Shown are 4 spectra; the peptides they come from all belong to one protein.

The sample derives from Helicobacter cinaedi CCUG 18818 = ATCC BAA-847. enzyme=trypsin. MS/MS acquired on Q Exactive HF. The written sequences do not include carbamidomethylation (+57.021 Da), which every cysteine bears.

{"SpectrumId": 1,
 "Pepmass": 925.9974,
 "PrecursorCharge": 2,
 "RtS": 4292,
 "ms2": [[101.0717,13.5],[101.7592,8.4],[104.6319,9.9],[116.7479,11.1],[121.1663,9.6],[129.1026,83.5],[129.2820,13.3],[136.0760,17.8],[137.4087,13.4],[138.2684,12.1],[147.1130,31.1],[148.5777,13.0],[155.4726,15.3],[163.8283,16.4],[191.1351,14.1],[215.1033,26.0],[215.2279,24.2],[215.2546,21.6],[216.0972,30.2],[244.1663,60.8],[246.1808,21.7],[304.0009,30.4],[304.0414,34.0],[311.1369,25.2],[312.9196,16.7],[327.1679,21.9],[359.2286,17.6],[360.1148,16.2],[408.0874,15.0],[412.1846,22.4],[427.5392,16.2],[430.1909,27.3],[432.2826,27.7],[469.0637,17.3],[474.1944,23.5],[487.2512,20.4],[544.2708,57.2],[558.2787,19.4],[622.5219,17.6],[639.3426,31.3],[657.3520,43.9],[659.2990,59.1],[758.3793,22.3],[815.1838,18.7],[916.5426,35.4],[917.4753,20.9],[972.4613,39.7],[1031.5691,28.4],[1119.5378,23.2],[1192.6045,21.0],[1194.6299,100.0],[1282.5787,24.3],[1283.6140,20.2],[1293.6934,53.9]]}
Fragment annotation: [(147.1130, "y1 +K"), (246.1808, "y2 +V"), (432.2826, "y4 +SV"), (916.5426, "y9"), (1031.5691, "y10 +D"), (1194.6299, "y11 +Y"), (1293.6934, "y12 +V"), (215.1033, "b2 +VD"), (430.1909, "b4 +SQ"), (558.2787, "b5 +K"), (657.3520, "b6 +V"), (129.1026, "y1-H2O"), (412.1846, "b4-H2O"), (639.3426, "b6-H2O"), (917.4753, "parent-NH3^2+"), (101.0717, "immonium Q"), (136.0760, "immonium Y")]
Best hit: VDSQKVYDIQSGVSVVK
Conf.: 99%

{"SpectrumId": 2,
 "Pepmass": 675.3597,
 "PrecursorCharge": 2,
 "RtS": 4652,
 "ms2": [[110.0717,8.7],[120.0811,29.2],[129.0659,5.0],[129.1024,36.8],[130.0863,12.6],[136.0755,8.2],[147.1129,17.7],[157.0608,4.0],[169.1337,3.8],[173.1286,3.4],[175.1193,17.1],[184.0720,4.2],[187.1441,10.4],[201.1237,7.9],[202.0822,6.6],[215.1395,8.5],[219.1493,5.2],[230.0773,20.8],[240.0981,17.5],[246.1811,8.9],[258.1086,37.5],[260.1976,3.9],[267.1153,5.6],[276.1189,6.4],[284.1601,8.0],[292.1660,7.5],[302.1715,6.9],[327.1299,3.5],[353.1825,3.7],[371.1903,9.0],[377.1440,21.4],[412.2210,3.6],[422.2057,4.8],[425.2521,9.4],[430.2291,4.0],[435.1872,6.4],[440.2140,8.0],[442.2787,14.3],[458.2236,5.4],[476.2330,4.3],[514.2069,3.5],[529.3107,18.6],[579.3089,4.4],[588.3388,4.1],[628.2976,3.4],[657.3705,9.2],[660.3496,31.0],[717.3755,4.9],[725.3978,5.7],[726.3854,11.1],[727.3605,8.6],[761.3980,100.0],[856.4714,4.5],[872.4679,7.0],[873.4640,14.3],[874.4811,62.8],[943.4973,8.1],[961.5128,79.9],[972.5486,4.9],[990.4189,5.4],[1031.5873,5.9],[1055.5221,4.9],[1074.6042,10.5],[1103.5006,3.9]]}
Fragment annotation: [(175.1193, "y1 +R"), (442.2787, "y4 +PAV"), (529.3107, "y5 +S"), (660.3496, "y6 +M"), (761.3980, "y7 +T"), (874.4811, "y8 +L"), (961.5128, "y9 +S"), (1074.6042, "y10 +L"), (276.1189, "b3 +SST"), (476.2330, "b5 +LS"), (425.2521, "y4-NH3"), (856.4714, "y8-H2O"), (943.4973, "y9-H2O"), (157.0608, "b2-H2O"), (258.1086, "b3-H2O"), (371.1903, "b4-H2O"), (458.2236, "b5-H2O"), (173.1286, "internal-LS-CO"), (187.1441, "internal-TL-CO"), (201.1237, "internal-LS"), (215.1395, "internal-TL"), (284.1601, "internal-STL-H2O"), (302.1715, "internal-STL")]
Best hit: SSTLSLTMSPAVR
Conf.: 99%
Another precursor seems to contribute: NDFVFHNDLVK (2+, m/z 674.34): y1 147.1129, b2 230.0773, y2 246.1811, b3 377.1440, y5 588.3388, y6 725.3978, y7 872.4679

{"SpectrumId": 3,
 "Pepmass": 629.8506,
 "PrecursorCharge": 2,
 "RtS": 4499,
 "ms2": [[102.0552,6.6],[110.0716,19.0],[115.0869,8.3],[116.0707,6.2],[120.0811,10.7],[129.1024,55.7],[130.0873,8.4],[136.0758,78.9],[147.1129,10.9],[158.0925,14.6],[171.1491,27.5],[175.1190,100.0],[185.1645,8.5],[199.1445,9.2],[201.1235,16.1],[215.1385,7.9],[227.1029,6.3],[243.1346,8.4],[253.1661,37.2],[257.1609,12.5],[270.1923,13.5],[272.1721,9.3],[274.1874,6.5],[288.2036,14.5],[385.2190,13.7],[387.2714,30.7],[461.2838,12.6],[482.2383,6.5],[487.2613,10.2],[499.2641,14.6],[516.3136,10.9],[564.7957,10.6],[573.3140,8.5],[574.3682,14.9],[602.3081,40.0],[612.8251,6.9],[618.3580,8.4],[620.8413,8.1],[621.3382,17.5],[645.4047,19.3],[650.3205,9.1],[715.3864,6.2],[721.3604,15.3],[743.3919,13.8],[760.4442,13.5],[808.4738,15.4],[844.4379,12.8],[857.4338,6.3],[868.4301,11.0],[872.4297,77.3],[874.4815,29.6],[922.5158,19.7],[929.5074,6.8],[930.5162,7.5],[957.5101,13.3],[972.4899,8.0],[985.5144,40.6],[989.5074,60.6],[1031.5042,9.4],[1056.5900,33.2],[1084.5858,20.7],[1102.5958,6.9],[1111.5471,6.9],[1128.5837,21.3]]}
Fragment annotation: [(175.1190, "y1 +R"), (274.1874, "y2 +V"), (387.2714, "y3 +L"), (516.3136, "y4 +E"), (760.4442, "y6 +ML"), (874.4815, "y7 +N"), (989.5074, "y8 +D"), (573.3140, "y9^2+ +R"), (270.1923, "b2 +IR"), (385.2190, "b3 +D"), (499.2641, "b4 +N"), (743.3919, "b6 +ML"), (872.4297, "b7 +E"), (985.5144, "b8 +L"), (1084.5858, "b9 +V"), (158.0925, "y1-NH3"), (257.1609, "y2-NH3"), (972.4899, "y8-NH3"), (1128.5837, "y9-NH3"), (564.7957, "y9-NH3^2+"), (253.1661, "b2-NH3"), (482.2383, "b4-NH3"), (844.4379, "a7"), (1056.5900, "a9"), (620.8413, "parent-H2O^2+"), (621.3382, "parent-NH3^2+"), (215.1385, "internal-LE-CO"), (243.1346, "internal-LE"), (487.2613, "internal-MLEL"), (102.0552, "immonium E")]
Best hit: IRDNMLELVR
Conf.: 99%

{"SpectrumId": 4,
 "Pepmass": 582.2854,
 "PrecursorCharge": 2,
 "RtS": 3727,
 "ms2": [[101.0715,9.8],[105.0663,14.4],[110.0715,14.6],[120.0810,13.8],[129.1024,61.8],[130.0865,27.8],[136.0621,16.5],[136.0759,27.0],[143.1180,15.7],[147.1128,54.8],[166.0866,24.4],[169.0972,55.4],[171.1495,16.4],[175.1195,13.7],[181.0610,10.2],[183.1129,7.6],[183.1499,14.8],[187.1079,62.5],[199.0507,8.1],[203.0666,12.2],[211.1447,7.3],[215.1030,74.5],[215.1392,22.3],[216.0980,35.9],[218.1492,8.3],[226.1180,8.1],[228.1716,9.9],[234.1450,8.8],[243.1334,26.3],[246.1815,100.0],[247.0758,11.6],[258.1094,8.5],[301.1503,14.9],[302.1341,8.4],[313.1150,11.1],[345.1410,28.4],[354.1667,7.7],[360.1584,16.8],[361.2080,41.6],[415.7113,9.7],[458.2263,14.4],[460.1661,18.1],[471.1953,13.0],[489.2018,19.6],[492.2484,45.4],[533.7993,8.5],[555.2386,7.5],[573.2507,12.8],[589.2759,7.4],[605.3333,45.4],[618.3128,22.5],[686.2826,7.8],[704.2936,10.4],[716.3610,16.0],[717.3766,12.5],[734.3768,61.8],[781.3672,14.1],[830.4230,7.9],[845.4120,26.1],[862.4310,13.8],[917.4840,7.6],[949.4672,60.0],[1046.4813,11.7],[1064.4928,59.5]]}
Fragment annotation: [(147.1128, "y1 +K"), (246.1815, "y2 +V"), (361.2080, "y3 +D"), (492.2484, "y4 +M"), (605.3333, "y5 +L"), (734.3768, "y6 +E"), (862.4310, "y7 +Q"), (949.4672, "y8 +S"), (1064.4928, "y9 +D"), (215.1030, "b2 +VD"), (302.1341, "b3 +S"), (129.1024, "y1-H2O"), (130.0865, "y1-NH3"), (228.1716, "y2-H2O"), (716.3610, "y6-H2O"), (845.4120, "y7-NH3"), (1046.4813, "y9-H2O"), (187.1079, "a2"), (203.0666, "internal-DS"), (215.1392, "internal-EL-CO"), (216.0980, "internal-SQ"), (243.1334, "internal-EL"), (247.0758, "internal-MD"), (258.1094, "internal-QE"), (345.1410, "internal-SQE"), (360.1584, "internal-LMD"), (458.2263, "internal-SQEL"), (460.1661, "internal-DSQE"), (489.2018, "internal-ELMD"), (101.0715, "immonium Q")]
Best hit: VDSQELMDVK
Conf.: 99%

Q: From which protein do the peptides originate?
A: Large ribosomal subunit protein uL1 (rplA, A0AAI8MNV4).

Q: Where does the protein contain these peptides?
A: VDSQKVYDIQSGVSVVK (16-32), IRDNMLELVR (186-195), SSTLSLTMSPAVR (212-224), VDSQELMDVK (225-234).

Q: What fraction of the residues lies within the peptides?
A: Coverage by residue: 50 of 234 (21%).